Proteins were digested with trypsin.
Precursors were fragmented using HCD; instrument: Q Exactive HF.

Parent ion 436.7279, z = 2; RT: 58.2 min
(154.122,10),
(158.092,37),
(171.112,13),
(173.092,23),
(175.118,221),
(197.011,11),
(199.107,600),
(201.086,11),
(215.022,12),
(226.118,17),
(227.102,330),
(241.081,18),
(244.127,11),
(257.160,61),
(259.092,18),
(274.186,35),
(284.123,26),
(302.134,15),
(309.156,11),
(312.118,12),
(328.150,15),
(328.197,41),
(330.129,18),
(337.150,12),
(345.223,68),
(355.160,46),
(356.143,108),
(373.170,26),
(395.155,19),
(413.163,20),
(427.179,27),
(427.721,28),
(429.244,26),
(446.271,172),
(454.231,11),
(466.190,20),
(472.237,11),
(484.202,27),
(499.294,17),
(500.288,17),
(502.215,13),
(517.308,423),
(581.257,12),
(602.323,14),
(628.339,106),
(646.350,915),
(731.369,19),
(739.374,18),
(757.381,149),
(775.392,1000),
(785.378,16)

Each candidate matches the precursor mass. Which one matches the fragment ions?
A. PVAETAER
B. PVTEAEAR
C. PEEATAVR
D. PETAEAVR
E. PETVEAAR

Selected: C, PEEATAVR. For the b and y ions, the match counts are 2 for A, 2 for B, 10 for C, 7 for D and 5 for E.

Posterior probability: 99%
Assigned peaks: 775.392 y7 | 646.350 y6 | 199.107 a2 | 517.308 y5 | 227.102 b2 | 175.118 y1 | 446.271 y4 | 757.381 y7-H2O | 356.143 b3 | 628.339 y6-H2O | 345.223 y3 | 257.160 y2-NH3 | 328.197 y3-NH3 | 158.092 y1-NH3 | 274.186 y2 | 427.721 prec-H2O^2 | 427.179 b4 | 284.123 internal-EAT-H2O | 373.170 internal-EATA | 429.244 y4-NH3 | 173.092 internal-AT | 259.092 internal-EE | 330.129 internal-EEA | 241.081 internal-EE-H2O | 499.294 y5-H2O | 226.118 internal-ATA-H2O | 302.134 internal-EAT | 328.150 a3 | 171.112 internal-AV | 312.118 internal-EEA-H2O | 581.257 b6-H2O | 201.086 internal-EA | 244.127 internal-ATA